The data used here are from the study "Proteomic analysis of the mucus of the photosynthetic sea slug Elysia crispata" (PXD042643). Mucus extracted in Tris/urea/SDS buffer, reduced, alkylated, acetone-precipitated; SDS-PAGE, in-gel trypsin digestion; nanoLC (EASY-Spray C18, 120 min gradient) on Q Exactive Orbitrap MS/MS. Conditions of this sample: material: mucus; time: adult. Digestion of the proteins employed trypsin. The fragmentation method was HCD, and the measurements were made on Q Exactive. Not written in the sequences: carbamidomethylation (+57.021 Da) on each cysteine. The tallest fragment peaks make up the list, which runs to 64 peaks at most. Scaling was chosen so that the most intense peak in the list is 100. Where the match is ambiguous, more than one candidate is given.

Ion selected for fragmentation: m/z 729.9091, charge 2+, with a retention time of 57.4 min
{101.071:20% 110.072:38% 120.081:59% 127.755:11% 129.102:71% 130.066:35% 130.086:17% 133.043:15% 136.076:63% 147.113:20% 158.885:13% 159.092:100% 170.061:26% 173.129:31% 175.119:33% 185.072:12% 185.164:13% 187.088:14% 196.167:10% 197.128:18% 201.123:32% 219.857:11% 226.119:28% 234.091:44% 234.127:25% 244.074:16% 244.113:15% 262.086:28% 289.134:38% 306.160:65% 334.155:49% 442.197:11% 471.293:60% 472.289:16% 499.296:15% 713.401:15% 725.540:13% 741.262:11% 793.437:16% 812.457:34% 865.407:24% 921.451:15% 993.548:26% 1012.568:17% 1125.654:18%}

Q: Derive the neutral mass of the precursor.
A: 1457.804 Da, which is the difference m/z − 1.00728 multiplied by 2.

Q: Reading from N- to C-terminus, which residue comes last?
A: Lysine, symbol K.

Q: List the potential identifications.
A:
1) WFITVVNQPQVK - almost certain

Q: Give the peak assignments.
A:
y_1: 147.113
y_4: 471.293
y_6: 713.401
y_7: 812.457
y_9: 1012.568
y_10: 1125.654
b_2: 334.155
y_1-18: 129.102
y_1-17: 130.086
a_2: 306.160
immonium Q: 101.071
immonium F: 120.081
immonium W: 159.092